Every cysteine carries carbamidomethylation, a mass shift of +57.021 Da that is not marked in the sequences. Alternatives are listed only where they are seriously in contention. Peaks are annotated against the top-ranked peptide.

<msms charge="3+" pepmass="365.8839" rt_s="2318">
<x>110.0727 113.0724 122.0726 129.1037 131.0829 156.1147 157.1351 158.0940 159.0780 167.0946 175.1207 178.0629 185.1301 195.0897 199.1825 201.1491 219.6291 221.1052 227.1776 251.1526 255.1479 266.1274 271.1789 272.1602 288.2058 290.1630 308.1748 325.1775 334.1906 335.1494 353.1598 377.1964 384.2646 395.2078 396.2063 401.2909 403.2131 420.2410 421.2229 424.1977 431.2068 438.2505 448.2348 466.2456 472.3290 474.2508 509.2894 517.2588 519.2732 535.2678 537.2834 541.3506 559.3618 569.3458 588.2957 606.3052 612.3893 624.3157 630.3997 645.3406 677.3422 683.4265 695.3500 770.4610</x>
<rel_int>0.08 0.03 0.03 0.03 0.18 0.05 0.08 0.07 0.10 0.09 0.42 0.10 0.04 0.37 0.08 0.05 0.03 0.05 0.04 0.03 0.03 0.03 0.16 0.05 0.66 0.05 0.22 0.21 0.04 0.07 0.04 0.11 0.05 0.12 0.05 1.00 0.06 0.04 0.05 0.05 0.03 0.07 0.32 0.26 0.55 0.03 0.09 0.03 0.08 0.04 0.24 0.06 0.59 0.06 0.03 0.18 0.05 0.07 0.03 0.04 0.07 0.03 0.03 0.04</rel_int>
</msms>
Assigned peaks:
y1 175.1207
y2 288.2058
y3 401.2909
y3^2 201.1491
y4 472.3290
y5 559.3618
y6 630.3997
b2 195.0897
b3 308.1748
b4 395.2078
b5 466.2456
b6 537.2834
b7 624.3157
b8 695.3500
y1-17 158.0940
y2-17 271.1789
y3-17 384.2646
y5-18 541.3506
y6-18 612.3893
y7-18 683.4265
y8-18 770.4610
b3-18 290.1630
b4-18 377.1964
b5-18 448.2348
b6-18 519.2732
b7-18 606.3052
b8-18 677.3422
a2 167.0946
a5 438.2505
a6 509.2894
int. SA-28 131.0829
int. AL-28 157.1351
int. SA 159.0780
int. AL 185.1301
int. LL-28 199.1825
int. LL 227.1776
int. HL 251.1526
imm H 110.0727
Top hit: GHLSAASALLR - 99%
Chemical formula: C47H82N16O14
Bond coverage: 9 of 10
From protein: Forkhead box protein D4 (FOXD4, Q12950)
Position in protein: 387-397
Organism: Homo sapiens
Observed mass: 1094.630 Da
Stretches of unproven order: G1-H2

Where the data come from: The sample was obtained from Homo sapiens. The technique used to fragment the peptides was HCD.